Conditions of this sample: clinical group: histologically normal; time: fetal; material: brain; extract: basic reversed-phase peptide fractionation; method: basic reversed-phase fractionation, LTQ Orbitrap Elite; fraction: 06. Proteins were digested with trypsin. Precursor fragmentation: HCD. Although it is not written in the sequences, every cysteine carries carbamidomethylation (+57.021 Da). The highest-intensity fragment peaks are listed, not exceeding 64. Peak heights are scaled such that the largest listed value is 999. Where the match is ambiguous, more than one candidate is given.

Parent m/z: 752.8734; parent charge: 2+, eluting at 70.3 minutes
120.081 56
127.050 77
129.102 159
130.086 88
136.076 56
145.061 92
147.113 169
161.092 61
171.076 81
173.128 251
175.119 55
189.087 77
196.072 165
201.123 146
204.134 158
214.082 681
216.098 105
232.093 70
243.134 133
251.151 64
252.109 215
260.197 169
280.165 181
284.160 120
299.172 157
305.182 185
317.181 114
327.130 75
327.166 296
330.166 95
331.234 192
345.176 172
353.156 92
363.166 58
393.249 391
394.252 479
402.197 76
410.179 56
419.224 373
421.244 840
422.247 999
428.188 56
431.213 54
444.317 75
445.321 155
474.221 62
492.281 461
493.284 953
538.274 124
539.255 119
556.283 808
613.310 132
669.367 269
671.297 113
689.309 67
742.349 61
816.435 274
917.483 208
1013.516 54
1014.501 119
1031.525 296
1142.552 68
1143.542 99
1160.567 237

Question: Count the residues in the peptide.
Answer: 13 amino acid residues.

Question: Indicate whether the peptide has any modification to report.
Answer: Yes: carbamylation on the N-terminus.

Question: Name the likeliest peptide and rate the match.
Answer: [+43.0058]-TSLENTFIHNTGK
Confidence in the match: high
Not ruled out: -

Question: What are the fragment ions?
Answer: 120.081 (imm. F), 129.102 (y1-H2O), 130.086 (y1-NH3), 145.061 (b1), 147.113 (y1), 173.128 (internal-SL-CO), 201.123 (internal-SL), 204.134 (y2), 214.082 (b2-H2O), 216.098 (internal-NT), 232.093 (b2), 243.134 (internal-LE), 251.151 (internal-IH), 252.109 (internal-HN), 305.182 (y3), 317.181 (a3), 327.166 (b3-H2O), 330.166 (internal-SLE), 345.176 (b3), 353.156 (internal-HNT), 363.166 (internal-NTF), 402.197 (y4-NH3), 410.179 (internal-HNTG), 419.224 (y4), 474.221 (b4), 538.274 (y5-H2O), 539.255 (y5-NH3), 556.283 (y5), 669.367 (y6), 671.297 (b6-H2O), 689.309 (b6), 816.435 (y7), 917.483 (y8), 1013.516 (y9-H2O), 1014.501 (y9-NH3), 1031.525 (y9), 1142.552 (y10-H2O), 1143.542 (y10-NH3), 1160.567 (y10)

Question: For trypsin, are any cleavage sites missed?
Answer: There are none.

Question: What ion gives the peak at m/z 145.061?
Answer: What appears at m/z 145.061 is b1, namely the first residue (T), charge 1+.

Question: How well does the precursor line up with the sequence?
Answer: The m/z calculates to 752.8732, so the error is +0.3 ppm.